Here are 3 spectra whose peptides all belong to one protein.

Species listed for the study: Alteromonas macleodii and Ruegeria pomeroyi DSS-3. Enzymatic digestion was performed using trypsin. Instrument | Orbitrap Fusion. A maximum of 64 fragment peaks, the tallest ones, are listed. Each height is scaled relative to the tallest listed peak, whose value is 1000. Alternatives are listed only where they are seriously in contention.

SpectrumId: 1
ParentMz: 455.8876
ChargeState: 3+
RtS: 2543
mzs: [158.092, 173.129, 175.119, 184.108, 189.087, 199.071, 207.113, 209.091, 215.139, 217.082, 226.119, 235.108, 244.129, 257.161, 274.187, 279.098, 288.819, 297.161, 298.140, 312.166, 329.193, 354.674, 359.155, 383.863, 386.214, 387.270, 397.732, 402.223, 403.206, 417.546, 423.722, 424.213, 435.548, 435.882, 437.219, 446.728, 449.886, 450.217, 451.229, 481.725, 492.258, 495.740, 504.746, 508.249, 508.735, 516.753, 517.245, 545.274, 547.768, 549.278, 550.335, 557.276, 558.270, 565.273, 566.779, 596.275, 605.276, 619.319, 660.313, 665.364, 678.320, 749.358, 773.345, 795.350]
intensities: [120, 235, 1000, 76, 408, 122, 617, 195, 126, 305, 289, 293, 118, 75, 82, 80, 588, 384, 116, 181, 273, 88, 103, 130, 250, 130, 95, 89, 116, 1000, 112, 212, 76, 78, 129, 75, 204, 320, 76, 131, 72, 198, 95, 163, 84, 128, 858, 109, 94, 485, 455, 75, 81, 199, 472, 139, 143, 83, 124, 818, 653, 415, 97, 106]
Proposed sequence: DTVADRDRFDR (prob. 0.99)
Peak annotations:
175.119	y1+
417.546	y10+++
517.245	y8-NH3++
566.779	y9-NH3++
189.087	a2+
297.161	y4++
450.217	p-NH3+++
217.082	b2+
424.213	y6-NH3++
449.886	p-H2O+++
596.275	b10++
481.725	y7-NH3++
383.863	y9+++
437.219	y3+
516.753	y8-H2O++
199.071	b2-H2O+
158.092	y1-NH3+
298.140	b3-H2O+
423.722	y6-H2O++
773.345	b7+
354.674	y5++
Apparently also in the isolation window: YAEGYPGR, 2+, precursor 456.71. Ions: b2+ 235.108, y3+ 329.193, y4+ 492.258, y5+ 549.278, y6+ 678.320, y7+ 749.358

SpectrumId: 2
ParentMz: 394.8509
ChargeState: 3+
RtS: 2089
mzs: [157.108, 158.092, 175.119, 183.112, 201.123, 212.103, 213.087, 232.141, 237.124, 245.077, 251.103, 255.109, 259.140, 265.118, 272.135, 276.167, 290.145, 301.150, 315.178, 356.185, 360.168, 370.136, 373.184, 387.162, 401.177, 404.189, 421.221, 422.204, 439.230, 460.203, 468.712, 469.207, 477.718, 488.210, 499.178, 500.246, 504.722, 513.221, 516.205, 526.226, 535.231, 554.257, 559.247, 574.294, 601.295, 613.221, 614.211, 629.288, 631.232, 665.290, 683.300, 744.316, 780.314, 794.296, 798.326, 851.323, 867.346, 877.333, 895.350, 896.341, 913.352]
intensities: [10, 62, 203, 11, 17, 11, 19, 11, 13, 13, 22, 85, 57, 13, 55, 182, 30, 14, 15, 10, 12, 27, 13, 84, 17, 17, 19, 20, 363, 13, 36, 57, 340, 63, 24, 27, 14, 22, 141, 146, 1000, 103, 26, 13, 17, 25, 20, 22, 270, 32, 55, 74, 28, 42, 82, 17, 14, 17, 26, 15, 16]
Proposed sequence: IDRDEDYTR (prob. 0.99)
Peak annotations:
535.231	y8++
439.230	y3+
477.718	y7++
175.119	y1+
276.167	y2+
526.226	y8-H2O++
516.205	int. DRDE
554.257	y4+
387.162	int. DRD
798.326	y6+
744.316	b6+
158.092	y1-NH3+
259.140	y2-NH3+
469.207	y7-NH3++
683.300	y5+
272.135	int. DR
468.712	y7-H2O++
665.290	y5-H2O+
780.314	y6-H2O+
500.246	b4+
629.288	b5+
422.204	y3-NH3+
421.221	y3-H2O+
201.123	a2+
601.295	a5+
401.177	int. RDE
504.722	b8++
265.118	int. YT
237.124	int. YT-CO
245.077	int. DE
157.108	y1-H2O+

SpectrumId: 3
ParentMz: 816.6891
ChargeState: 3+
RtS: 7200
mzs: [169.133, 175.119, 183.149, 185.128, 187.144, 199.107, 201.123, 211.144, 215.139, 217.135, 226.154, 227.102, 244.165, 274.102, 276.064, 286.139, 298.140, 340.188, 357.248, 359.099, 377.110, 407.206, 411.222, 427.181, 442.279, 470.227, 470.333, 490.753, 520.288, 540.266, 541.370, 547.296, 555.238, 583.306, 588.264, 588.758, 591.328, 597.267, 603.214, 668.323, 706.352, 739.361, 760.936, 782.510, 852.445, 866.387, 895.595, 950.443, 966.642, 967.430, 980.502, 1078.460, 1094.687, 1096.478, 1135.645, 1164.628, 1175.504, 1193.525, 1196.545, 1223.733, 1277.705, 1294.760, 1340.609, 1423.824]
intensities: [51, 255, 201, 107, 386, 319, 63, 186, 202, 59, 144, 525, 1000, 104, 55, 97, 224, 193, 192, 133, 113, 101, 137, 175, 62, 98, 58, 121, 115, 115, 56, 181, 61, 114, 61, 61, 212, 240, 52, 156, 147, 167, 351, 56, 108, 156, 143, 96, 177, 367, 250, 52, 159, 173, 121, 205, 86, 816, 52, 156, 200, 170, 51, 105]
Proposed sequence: TLSADLMC[+57.0215]DTFPETC[+57.0215]DALTMR (prob. 0.99)
Peak annotations:
1193.525	y10+
187.144	a2+
967.430	y8+
175.119	y1+
597.267	y10++
591.328	y5+
215.139	b2+
1096.478	y9+
866.387	y7+
706.352	y6+
359.099	int. C[+57.0215]DT-H2O
520.288	y4+
583.306	b6-H2O+
377.110	int. C[+57.0215]DT
274.102	int. SAD
407.206	y3+
470.227	b5-H2O+
1175.504	y10-H2O+
588.264	y10-H2O++
588.758	y10-NH3++
1078.460	y9-H2O+
1340.609	y11+

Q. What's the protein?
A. Cytochrome c domain-containing protein (SPOA0039, Q5LLJ8, Ruegeria pomeroyi).

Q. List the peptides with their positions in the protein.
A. TLSADLMCDTFPETCDALTMR (116-136), DTVADRDRFDR (183-193), IDRDEDYTR (444-452).

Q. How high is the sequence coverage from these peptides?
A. Coverage: 41 of 639 residues, 6%.